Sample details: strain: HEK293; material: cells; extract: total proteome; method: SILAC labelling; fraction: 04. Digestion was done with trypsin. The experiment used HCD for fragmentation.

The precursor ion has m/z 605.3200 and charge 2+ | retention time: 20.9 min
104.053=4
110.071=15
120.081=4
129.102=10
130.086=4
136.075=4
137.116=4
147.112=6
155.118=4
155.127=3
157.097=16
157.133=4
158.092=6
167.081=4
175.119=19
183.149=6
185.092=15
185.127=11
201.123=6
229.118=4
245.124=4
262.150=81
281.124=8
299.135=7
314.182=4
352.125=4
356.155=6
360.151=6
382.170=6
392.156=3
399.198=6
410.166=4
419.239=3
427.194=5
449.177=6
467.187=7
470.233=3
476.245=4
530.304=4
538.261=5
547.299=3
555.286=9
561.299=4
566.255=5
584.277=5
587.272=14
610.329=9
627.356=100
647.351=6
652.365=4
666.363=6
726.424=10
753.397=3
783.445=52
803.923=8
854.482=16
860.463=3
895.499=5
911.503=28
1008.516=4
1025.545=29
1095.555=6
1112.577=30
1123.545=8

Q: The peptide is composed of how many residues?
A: A total of 13 residues.

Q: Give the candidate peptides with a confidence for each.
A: {"PSNGAGVPNGALR": "99%"}

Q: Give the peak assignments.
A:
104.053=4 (unassigned)
110.071=15 (unassigned)
120.081=4 (unassigned)
129.102=10 (unassigned)
130.086=4 (unassigned)
136.075=4 (unassigned)
137.116=4 (unassigned)
147.112=6 (unassigned)
155.118=4 (unassigned)
155.127=3 (unassigned)
157.097=16 (a2)
157.133=4 (AL-CO internal)
158.092=6 (y1-NH3)
167.081=4 (b2-H2O)
175.119=19 (y1)
183.149=6 (unassigned)
185.092=15 (b2)
185.127=11 (AL internal)
201.123=6 (unassigned)
229.118=4 (unassigned)
245.124=4 (unassigned)
262.150=81 (unassigned)
281.124=8 (b3-H2O)
299.135=7 (b3)
314.182=4 (y6(2+))
352.125=4 (unassigned)
356.155=6 (b4)
360.151=6 (unassigned)
382.170=6 (unassigned)
392.156=3 (unassigned)
399.198=6 (a5)
410.166=4 (b5-NH3)
419.239=3 (unassigned)
427.194=5 (b5)
449.177=6 (unassigned)
467.187=7 (b6-NH3)
470.233=3 (unassigned)
476.245=4 (unassigned)
530.304=4 (y5)
538.261=5 (unassigned)
547.299=3 (unassigned)
555.286=9 (unassigned)
561.299=4 (unassigned)
566.255=5 (b7-NH3)
584.277=5 (unassigned)
587.272=14 (unassigned)
610.329=9 (y6-NH3)
627.356=100 (y6)
647.351=6 (unassigned)
652.365=4 (unassigned)
666.363=6 (unassigned)
726.424=10 (y7)
753.397=3 (unassigned)
783.445=52 (y8)
803.923=8 (unassigned)
854.482=16 (y9)
860.463=3 (unassigned)
895.499=5 (unassigned)
911.503=28 (y10)
1008.516=4 (y11-NH3)
1025.545=29 (y11)
1095.555=6 (y12-NH3)
1112.577=30 (y12)
1123.545=8 (unassigned)

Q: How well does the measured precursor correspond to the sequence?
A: theoretical_mz=605.3204; error=-0.6 ppm.

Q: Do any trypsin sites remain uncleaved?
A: It has none.

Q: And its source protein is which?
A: Tyrosine-protein kinase ABL1 (ABL1, P00519), residues 662 to 674.

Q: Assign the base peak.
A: mz=627.356; ion=y6; description=the last 6 residues (PNGALR), charge 1+